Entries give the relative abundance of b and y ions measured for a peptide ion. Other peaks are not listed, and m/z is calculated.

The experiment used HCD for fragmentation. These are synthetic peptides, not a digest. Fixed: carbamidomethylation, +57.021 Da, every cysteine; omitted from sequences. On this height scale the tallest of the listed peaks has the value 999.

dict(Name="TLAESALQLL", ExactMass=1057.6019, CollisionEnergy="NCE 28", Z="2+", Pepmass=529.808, peakList={132.102: (799, "y1"), 215.139: (390, "b2"), 245.186: (999, "y2"), 373.245: (100, "y3"), 415.219: (170, "b4"), 573.288: (739, "b6"), 686.372: (599, "b7"), 814.430: (639, "b8"), 927.515: (270, "b9")})

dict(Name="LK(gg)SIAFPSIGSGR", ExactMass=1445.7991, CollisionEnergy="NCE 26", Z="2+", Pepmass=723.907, peakList={175.119: (20, "y1"), 232.140: (10, "y2"), 319.172: (20, "y3"), 356.229: (270, "b2"), 376.194: (80, "y4"), 443.261: (140, "b3"), 489.278: (20, "y5"), 556.345: (100, "b4"), 576.310: (20, "y6"), 627.382: (150, "b5"), 667.365: (170, "y12++"), 673.363: (669, "y7"), 774.451: (290, "b6"), 820.431: (370, "y8"), 891.468: (490, "y9"), 958.536: (10, "b8"), 1004.552: (240, "y10"), 1071.620: (50, "b9"), 1091.584: (999, "y11")})

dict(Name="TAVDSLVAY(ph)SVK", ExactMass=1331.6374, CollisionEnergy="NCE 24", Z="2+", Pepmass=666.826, peakList={147.113: (50, "y1"), 173.092: (709, "b2"), 246.181: (10, "y2"), 272.160: (280, "b3"), 333.213: (110, "y3"), 387.187: (190, "b4"), 473.736: (20, "y8++"), 474.219: (110, "b5"), 576.243: (260, "y4"), 580.784: (470, "y10++"), 587.304: (230, "b6"), 616.302: (40, "y11++"), 647.280: (639, "y5"), 686.372: (140, "b7"), 746.348: (919, "y6"), 757.409: (40, "b8"), 859.432: (270, "y7"), 946.465: (430, "y8"), 1000.439: (40, "b9"), 1061.491: (999, "y9"), 1160.560: (500, "y10"), 1231.597: (20, "y11")})

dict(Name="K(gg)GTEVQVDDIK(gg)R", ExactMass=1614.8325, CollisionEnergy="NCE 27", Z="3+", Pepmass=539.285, peakList={175.119: (90, "y1"), 265.674: (30, "y3++"), 300.167: (20, "b2"), 315.166: (80, "b5++"), 323.188: (30, "y4++"), 379.196: (200, "b6++"), 380.701: (90, "y5++"), 401.214: (30, "b3"), 417.257: (180, "y2"), 428.730: (40, "b7++"), 430.235: (100, "y6++"), 486.243: (40, "b8++"), 494.265: (30, "y7++"), 530.257: (390, "b4"), 530.341: (140, "y3"), 629.325: (569, "b5"), 645.368: (340, "y4"), 721.368: (20, "b11++"), 757.384: (549, "b6"), 760.395: (999, "y5"), 856.452: (40, "b7"), 859.463: (539, "y6"), 971.479: (30, "b8"), 987.522: (50, "y7"), 1086.506: (30, "b9")})

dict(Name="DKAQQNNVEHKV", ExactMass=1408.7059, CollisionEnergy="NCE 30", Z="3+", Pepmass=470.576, peakList={118.086: (120, "y1"), 244.129: (450, "b2"), 246.181: (609, "y2"), 286.145: (140, "b5++"), 306.179: (230, "y5++"), 315.166: (290, "b3"), 363.201: (150, "y6++"), 383.240: (749, "y3"), 400.188: (380, "b7++"), 443.225: (440, "b4"), 512.283: (999, "y4"), 571.283: (380, "b5"), 583.799: (779, "y10++"), 611.351: (549, "y5"), 685.326: (190, "b6"), 725.394: (330, "y6"), 799.369: (519, "b7")})

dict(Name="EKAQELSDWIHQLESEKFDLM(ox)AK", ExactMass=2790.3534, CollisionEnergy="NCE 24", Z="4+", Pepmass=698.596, peakList={258.145: (143, "b2"), 478.269: (143, "y4"), 531.264: (285, "y13+++"), 542.771: (285, "y9++"), 593.296: (143, "y5"), 630.985: (428, "y15+++"), 727.863: (285, "y12++"), 736.033: (285, "y18+++"), 740.365: (285, "y6"), 779.047: (285, "y19+++"), 796.393: (714, "y13++"), 821.734: (143, "y20+++"), 845.413: (999, "y21+++"), 852.935: (143, "y14++"), 901.426: (143, "b8")})

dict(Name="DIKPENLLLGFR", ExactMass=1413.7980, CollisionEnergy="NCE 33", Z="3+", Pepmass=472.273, peakList={175.119: (110, "y1"), 229.118: (30, "b2"), 246.650: (30, "y4++"), 322.187: (30, "y2"), 349.179: (30, "b6++"), 357.213: (10, "b3"), 379.209: (500, "y3"), 492.293: (999, "y4"), 583.309: (60, "b5"), 593.851: (30, "y10++"), 605.377: (280, "y5"), 650.393: (10, "y11++"), 697.352: (240, "b6"), 718.461: (20, "y6"), 810.436: (160, "b7"), 923.520: (20, "b8")})

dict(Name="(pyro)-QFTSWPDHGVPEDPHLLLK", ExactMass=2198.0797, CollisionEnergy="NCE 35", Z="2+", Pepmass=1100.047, peakList={147.113: (140, "y1"), 259.108: (30, "b2"), 260.197: (150, "y2"), 360.155: (130, "b3"), 373.281: (200, "y3"), 447.187: (140, "b4"), 486.365: (250, "y4"), 623.424: (90, "y5"), 633.267: (40, "b5"), 677.878: (50, "y12++"), 720.477: (999, "y6"), 783.917: (90, "y14++"), 835.504: (40, "y7"), 857.368: (290, "b15++"), 913.910: (70, "b16++"), 970.452: (60, "b17++"), 982.405: (150, "b8"), 1039.427: (390, "b9"), 1061.599: (440, "y9"), 1138.495: (599, "b10"), 1160.667: (50, "y10"), 1217.689: (100, "y11"), 1354.748: (60, "y12"), 1364.591: (70, "b12"), 1479.618: (480, "b13"), 1566.828: (90, "y14"), 1576.670: (60, "b14")})

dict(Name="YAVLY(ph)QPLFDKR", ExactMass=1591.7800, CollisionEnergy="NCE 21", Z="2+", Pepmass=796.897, peakList={175.119: (90, "y1"), 235.108: (260, "b2"), 303.214: (609, "y2"), 334.176: (470, "b3"), 418.241: (170, "y3"), 447.260: (180, "b4"), 565.309: (190, "y4"), 573.771: (110, "y8++"), 630.313: (889, "y9++"), 679.847: (999, "y10++"), 690.290: (290, "b5"), 715.366: (160, "y11++"), 775.446: (669, "y6"), 818.348: (430, "b6"), 903.505: (430, "y7"), 1028.485: (130, "b8"), 1146.534: (549, "y8"), 1175.554: (90, "b9"), 1259.618: (300, "y9"), 1290.581: (340, "b10"), 1358.687: (60, "y10"), 1418.676: (20, "b11")})

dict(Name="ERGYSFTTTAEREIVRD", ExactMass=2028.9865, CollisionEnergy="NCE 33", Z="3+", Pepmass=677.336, peakList={394.225: (250, "y6++"), 762.886: (500, "y13++"), 872.929: (999, "y15++")})

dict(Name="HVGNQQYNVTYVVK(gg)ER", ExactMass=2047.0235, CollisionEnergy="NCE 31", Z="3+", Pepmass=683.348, peakList={175.119: (80, "y1"), 268.632: (120, "b5++"), 304.162: (90, "y2"), 332.662: (160, "b6++"), 372.722: (50, "y5++"), 408.199: (90, "b4"), 414.193: (140, "b7++"), 454.253: (30, "y6++"), 471.215: (130, "b8++"), 504.777: (20, "y7++"), 520.749: (350, "b9++"), 536.258: (170, "b5"), 546.299: (370, "y3"), 571.273: (160, "b10++"), 645.368: (799, "y4"), 664.316: (519, "b6"), 744.436: (689, "y5"), 827.379: (280, "b7"), 907.500: (879, "y6"), 941.422: (519, "b8"), 1008.547: (999, "y7"), 1040.491: (180, "b9"), 1107.616: (160, "y8"), 1141.538: (130, "b10"), 1221.659: (160, "y9"), 1304.602: (40, "b11"), 1384.722: (30, "y10"), 1403.670: (30, "b12")})

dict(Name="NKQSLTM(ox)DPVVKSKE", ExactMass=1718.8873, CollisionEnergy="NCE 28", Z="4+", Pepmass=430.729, peakList={148.060: (190, "y1"), 229.622: (50, "b4++"), 243.145: (120, "b2"), 276.155: (80, "y2"), 286.164: (30, "b5++"), 295.679: (40, "y5++"), 336.687: (90, "b6++"), 345.213: (10, "y6++"), 350.183: (30, "y9+++"), 363.187: (200, "y3"), 371.204: (110, "b3"), 383.866: (250, "y10+++"), 393.740: (999, "y7++"), 421.560: (20, "y11+++"), 451.253: (330, "y8++"), 458.236: (849, "b4"), 482.254: (20, "b13+++"), 491.282: (340, "y4"), 524.771: (599, "y9++"), 524.952: (40, "b14+++"), 535.955: (140, "y14+++"), 571.320: (170, "b5"), 575.295: (919, "y10++"), 590.351: (290, "y5"), 631.837: (20, "y11++"), 672.367: (20, "b6"), 675.353: (30, "y12++"), 689.419: (70, "y6"), 786.472: (460, "y7"), 901.499: (190, "y8")})

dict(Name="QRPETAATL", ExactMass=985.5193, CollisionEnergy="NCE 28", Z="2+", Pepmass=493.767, peakList={132.102: (210, "y1"), 233.150: (519, "y2"), 285.167: (80, "b2"), 304.187: (20, "y3"), 306.659: (20, "b5++"), 342.177: (160, "b6++"), 377.696: (170, "b7++"), 428.220: (220, "b8++"), 511.262: (40, "b4"), 612.310: (110, "b5"), 683.347: (440, "b6"), 702.367: (20, "y7"), 754.384: (999, "b7"), 855.432: (280, "b8")})

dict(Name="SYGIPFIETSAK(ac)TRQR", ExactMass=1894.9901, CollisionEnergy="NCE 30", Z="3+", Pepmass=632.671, peakList={175.119: (20, "y1"), 251.103: (70, "b2"), 308.124: (190, "b3"), 421.208: (10, "b4"), 495.278: (10, "y8++"), 559.799: (20, "y9++"), 616.341: (30, "y10++"), 689.875: (40, "y11++"), 738.402: (999, "y12++"), 794.944: (20, "y13++"), 823.455: (300, "y14++")})